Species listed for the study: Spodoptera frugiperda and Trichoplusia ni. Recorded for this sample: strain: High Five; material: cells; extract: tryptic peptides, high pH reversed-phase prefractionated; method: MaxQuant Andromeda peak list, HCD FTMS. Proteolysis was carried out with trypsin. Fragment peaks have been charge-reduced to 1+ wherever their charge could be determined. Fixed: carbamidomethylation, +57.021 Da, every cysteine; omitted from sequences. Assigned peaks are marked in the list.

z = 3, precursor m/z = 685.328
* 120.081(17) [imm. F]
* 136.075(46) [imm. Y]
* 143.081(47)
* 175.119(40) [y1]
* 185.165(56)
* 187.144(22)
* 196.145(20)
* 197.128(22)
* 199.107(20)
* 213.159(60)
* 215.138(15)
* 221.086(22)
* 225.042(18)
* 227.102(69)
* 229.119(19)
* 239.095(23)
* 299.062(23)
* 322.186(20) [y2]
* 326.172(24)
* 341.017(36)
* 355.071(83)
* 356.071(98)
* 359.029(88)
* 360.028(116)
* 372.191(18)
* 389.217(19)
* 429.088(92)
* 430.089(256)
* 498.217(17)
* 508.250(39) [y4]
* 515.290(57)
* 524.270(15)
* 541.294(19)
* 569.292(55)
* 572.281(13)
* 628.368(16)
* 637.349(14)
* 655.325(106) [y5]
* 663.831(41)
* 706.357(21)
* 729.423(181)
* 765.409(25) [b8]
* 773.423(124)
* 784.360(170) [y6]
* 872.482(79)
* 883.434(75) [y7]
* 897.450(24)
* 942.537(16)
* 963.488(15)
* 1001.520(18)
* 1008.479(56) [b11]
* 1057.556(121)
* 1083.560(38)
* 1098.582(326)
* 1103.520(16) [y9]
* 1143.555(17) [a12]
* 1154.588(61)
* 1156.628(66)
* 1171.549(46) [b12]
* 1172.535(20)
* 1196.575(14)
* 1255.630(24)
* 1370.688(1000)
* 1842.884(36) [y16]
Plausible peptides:
1. GGPSNRPVGEGYVEFGEFR: confident
PTMs: none; Chemical formula: C91H132N26O29; Calculated monoisotopic mass: 2052.9654 Da; Cleavages seen: 10 of 18; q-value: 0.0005; Protein match: Solute carrier family 12 member 9 (LOC113496262, A0A7E5VSC7); Position in protein: 35-53